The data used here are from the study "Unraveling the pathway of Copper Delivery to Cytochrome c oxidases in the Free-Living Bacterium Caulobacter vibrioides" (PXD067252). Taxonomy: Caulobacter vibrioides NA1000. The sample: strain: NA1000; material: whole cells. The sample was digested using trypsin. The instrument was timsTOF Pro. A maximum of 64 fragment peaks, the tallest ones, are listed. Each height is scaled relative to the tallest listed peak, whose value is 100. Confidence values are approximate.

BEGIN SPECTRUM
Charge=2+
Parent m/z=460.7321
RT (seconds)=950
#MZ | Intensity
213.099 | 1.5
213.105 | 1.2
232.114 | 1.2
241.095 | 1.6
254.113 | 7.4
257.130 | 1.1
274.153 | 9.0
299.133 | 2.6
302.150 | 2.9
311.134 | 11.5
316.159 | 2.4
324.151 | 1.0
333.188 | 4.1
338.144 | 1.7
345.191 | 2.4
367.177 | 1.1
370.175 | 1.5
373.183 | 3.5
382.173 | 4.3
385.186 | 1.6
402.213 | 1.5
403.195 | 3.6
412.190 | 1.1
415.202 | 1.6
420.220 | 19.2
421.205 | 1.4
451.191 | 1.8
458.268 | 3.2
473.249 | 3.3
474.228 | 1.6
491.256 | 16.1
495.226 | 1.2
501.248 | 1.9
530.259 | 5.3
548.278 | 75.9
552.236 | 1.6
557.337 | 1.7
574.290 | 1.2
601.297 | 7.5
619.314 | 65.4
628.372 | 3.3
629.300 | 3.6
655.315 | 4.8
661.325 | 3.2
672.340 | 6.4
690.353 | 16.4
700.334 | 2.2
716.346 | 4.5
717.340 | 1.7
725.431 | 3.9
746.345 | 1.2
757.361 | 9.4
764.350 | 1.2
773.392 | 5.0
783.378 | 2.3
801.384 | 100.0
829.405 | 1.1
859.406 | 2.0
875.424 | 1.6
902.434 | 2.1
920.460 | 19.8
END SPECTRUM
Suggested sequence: FT[Dehydrated]AAGASTGR, probability 0.90
Elemental formula: C39H61N13O13
Theoretical neutral mass: 919.4512 Da
Bond coverage: 8 of 9
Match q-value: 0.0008
Protein match: TonB-dependent outer membrane channel HutA (hutA, A0A0H3CA06)
Organism: Caulobacter vibrioides
Interpreted peaks: b2-H2O at 213.11, a3 at 274.15, b3 at 302.15, y3-NH3 at 316.16, y3 at 333.19, a4 at 345.19, b4 at 373.18, y4-H2O at 402.21, y4-NH3 at 403.20, y4 at 420.22, y5-H2O at 473.25, y5-NH3 at 474.23, y5 at 491.26, b6 at 501.25, y6 at 548.28, y7 at 619.31, y8-H2O at 672.34, y8 at 690.35, b9 at 746.35, y9 at 773.39, parent at 920.46